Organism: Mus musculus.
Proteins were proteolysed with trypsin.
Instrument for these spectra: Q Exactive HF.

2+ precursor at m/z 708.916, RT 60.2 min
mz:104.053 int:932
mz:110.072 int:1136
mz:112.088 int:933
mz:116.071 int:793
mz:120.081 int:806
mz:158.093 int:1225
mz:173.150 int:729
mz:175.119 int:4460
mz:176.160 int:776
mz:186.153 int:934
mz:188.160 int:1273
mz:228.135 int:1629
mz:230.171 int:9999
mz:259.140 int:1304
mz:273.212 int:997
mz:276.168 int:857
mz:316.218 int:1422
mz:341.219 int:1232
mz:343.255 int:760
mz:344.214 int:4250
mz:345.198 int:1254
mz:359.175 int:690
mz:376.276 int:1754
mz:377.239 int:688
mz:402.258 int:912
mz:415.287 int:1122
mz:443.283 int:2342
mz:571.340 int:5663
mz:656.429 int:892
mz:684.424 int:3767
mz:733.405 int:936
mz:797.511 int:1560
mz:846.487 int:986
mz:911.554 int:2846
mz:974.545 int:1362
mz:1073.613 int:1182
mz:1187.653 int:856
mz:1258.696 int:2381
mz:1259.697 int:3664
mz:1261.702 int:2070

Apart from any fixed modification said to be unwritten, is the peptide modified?
Yes, a TMT 6/10/11-plex tag on the N-terminus.

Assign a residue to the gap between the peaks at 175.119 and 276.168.
The spacing comes out at 101.049. That corresponds to threonine (T), residue mass 101.048.

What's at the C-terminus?
Arginine, written R.

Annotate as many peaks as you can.
175.119 -> y1 +R; 276.168 -> y2 +T; 733.405 -> y6; 846.487 -> y7 +I; 974.545 -> y8 +Q; 1073.613 -> y9 +V; 344.214 -> b1 +(tmt)-N; 443.283 -> b2 +V; 571.340 -> b3 +Q; 684.424 -> b4 +I; 797.511 -> b5 +L; 911.554 -> b6 +N; 158.093 -> y1-NH3; 259.140 -> y2-NH3; 316.218 -> a1; 415.287 -> a2; 656.429 -> a4; 228.135 -> internal-VQ; 341.219 -> internal-VQI; 359.175 -> internal-LNM; 104.053 -> imm M; 112.088 -> imm R-NH3; 230.171 -> cleaved tag

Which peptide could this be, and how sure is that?
1. (tmt)-NVQILNMVTR, probability 0.99

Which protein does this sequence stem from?
Mitochondrial import inner membrane translocase subunit Tim23 (Timm23, Q9WTQ8), residues 113 to 122.

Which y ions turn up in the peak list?
y1, y2, y6, y7, y8 and y9.